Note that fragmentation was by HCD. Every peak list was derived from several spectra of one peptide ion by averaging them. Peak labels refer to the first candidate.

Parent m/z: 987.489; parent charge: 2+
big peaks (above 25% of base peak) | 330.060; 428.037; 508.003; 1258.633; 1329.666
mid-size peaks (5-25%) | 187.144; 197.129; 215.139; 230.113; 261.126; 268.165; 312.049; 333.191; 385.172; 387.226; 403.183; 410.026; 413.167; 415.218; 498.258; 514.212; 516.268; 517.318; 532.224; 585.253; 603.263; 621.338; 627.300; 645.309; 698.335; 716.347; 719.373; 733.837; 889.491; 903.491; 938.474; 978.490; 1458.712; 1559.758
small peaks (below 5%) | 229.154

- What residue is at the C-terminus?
  That is lysine (K).

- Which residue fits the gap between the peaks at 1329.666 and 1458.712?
  The spacing of 129.046 matches glutamate (E), whose residue mass is 129.043.

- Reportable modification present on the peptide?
  No reportable modification.

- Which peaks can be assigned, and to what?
  187.14,a2
197.13,b2-H2O
215.14,b2
268.17,b3-H2O
333.19,y2
387.23,a4
403.18,internal-TAET
415.22,b4
498.26,b5-H2O
516.27,b5
517.32,y4
627.30,b6-H2O
645.31,b6
698.34,b7-H2O
716.35,b7
719.37,y6
903.49,y8
978.49,precursor-H2O++
1258.63,y11
1329.67,y12
1458.71,y13
1559.76,y14

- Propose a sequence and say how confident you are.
  ITAETEAPEEAISDLAWK
Confidence: confident, 99%

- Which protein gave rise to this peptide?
  AMP nucleosidase (amn, P0AE12), residues 239 to 256.

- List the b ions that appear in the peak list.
  b2, b4, b5, b6 and b7.